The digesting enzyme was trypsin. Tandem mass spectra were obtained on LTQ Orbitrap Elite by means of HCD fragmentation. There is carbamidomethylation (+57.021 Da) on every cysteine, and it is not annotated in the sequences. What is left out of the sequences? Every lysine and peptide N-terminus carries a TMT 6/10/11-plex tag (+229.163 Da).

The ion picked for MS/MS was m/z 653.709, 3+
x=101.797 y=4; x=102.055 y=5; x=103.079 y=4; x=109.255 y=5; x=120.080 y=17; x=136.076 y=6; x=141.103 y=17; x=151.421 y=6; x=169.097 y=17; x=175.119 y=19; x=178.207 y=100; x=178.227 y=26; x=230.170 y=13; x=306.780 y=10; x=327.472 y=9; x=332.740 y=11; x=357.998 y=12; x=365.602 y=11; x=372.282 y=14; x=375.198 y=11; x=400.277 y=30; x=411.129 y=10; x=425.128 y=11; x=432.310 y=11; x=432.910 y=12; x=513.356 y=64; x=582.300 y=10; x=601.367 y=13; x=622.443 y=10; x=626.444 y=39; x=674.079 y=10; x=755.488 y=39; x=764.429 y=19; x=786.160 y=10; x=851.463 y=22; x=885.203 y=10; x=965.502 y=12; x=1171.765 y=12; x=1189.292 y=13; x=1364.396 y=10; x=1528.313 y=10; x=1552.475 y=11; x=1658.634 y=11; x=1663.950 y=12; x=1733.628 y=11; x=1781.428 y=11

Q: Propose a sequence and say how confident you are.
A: GLLIEPAANSYLLAER (confidence 0.99)

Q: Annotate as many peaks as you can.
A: 102.055 = immonium E, 136.076 = immonium Y, 175.119 = y1, 230.170 = whole tag, 372.282 = a2, 375.198 = y3, 400.277 = b2, 513.356 = b3, 601.367 = y5, 626.444 = b4, 755.488 = b5, 764.429 = y6, 851.463 = y7, 965.502 = y8

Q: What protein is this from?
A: Protein-glutamine gamma-glutamyltransferase 2 (Tgm2, P21981), residues 564 to 579.

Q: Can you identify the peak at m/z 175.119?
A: m/z 175.119 = y1; the last residue (R), charge 1+.

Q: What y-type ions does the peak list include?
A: y1, y3, y5, y6, y7 and y8.

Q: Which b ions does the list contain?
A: b2, b3, b4 and b5.